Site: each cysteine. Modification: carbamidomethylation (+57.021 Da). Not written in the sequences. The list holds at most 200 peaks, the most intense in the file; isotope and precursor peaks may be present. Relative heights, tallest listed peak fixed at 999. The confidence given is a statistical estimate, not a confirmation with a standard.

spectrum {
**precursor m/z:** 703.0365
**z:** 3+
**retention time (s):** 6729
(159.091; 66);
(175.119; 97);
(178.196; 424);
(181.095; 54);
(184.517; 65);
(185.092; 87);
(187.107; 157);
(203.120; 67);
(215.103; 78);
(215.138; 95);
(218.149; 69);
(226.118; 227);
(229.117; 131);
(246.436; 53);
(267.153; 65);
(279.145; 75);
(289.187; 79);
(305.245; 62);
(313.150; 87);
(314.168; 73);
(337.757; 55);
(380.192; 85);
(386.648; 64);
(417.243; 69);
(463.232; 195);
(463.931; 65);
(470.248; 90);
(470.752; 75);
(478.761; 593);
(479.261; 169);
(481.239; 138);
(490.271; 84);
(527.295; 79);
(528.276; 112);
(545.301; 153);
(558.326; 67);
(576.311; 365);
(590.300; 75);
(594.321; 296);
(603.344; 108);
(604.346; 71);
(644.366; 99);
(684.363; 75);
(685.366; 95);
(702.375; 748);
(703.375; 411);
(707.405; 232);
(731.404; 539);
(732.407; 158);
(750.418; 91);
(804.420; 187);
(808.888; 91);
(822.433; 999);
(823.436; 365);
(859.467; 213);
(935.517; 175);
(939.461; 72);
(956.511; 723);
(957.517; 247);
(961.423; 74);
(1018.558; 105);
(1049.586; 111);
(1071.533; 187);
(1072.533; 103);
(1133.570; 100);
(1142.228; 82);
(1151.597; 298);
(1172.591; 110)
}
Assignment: [+27.9949]-LHTTLLDITDPQSVQQAAK
Posterior probability: 0.90
Cleavages seen: 16 of 18
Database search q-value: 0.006
Protein's organism: Homo sapiens
Annotated peaks:
| m/z | ion |
|---|---|
| 218.149 | y2+ |
| 289.187 | y3+ |
| 417.243 | y4+ |
| 545.301 | y5+ |
| 644.366 | y6+ |
| 731.404 | y7+ |
| 859.467 | y8+ |
| 956.511 | y9+ |
| 478.761 | y9++ |
| 1071.533 | y10+ |
| 1172.591 | y11+ |
| 279.145 | b2+ |
| 380.192 | b3+ |
| 481.239 | b4+ |
| 594.321 | b5+ |
| 707.405 | b6+ |
| 822.433 | b7+ |
| 935.517 | b8+ |
| 1151.597 | b10+ |
| 528.276 | y5-NH3+ |
| 470.248 | y9-NH3++ |
| 463.232 | b4-H2O+ |
| 576.311 | b5-H2O+ |
| 804.420 | b7-H2O+ |
| 1018.558 | b9-H2O+ |
| 1133.570 | b10-H2O+ |
| 187.107 | int. SV |
| 215.138 | int. TL |
| 226.118 | int. PQ |
| 229.117 | int. LD |
| 313.150 | int. PQS |
| 470.752 | y9-NH3++ isotope |
| 479.261 | y9++ isotope |
| 732.407 | y7+ isotope |
| 823.436 | b7+ isotope |
| 957.517 | y9+ isotope |
| 1072.533 | y10+ isotope |

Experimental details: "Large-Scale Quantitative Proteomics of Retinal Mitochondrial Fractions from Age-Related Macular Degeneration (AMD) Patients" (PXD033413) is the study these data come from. In terms of species, the sample is from Homo sapiens. Sample conditions: material: retinal pigment epithelium, organelle-enriched fraction; clinical group: early AMD (Minnesota Grading System stage 2). Digest: trypsin. Measured on Orbitrap Fusion Lumos.